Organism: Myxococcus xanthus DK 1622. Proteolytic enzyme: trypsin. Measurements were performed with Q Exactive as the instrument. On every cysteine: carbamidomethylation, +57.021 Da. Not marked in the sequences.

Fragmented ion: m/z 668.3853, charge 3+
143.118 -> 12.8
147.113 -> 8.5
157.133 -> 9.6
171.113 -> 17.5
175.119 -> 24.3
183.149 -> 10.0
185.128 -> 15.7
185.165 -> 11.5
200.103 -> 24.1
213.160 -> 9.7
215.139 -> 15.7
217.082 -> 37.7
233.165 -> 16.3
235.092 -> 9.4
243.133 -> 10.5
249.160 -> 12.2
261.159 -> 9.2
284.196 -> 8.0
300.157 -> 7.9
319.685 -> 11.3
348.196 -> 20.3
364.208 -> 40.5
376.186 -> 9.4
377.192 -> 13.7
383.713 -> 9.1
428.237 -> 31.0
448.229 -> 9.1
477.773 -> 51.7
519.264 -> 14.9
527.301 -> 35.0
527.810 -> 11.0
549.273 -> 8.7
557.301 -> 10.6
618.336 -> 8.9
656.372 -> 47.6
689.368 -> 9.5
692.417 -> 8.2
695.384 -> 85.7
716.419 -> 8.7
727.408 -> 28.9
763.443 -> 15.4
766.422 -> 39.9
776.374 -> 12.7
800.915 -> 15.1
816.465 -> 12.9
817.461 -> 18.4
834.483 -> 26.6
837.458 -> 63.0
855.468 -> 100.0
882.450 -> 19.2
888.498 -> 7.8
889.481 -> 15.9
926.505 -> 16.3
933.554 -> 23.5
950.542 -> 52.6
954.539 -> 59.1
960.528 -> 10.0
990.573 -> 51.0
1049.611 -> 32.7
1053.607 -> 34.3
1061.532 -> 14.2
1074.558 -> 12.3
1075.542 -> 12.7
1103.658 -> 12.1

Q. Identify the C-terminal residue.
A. Lysine (K)

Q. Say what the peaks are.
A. 147.113 is y1+; 695.384 is y7+; 348.196 is y7++; 766.422 is y8+; 383.713 is y8++; 837.458 is y9+; 950.542 is y10+; 1049.611 is y11+; 888.498 is y18++; 557.301 is b5+; 656.372 is b6+; 727.408 is b7+; 364.208 is b7++; 855.468 is b8+; 428.237 is b8++; 954.539 is b9+; 477.773 is b9++; 1053.607 is b10+; 319.685 is b6-H2O++; 143.118 is int VA-CO; 157.133 is int LA-CO; 171.113 is int VA; 185.128 is int LA; 185.165 is int VL-CO; 200.103 is int AQ; 213.160 is int VL; 215.139 is int EL-CO; 243.133 is int EL; 284.196 is int VLA; 377.192 is int APAH

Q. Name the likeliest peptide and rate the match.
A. RAELSVAQVVLAAPAHATAK
ID confidence: 0.99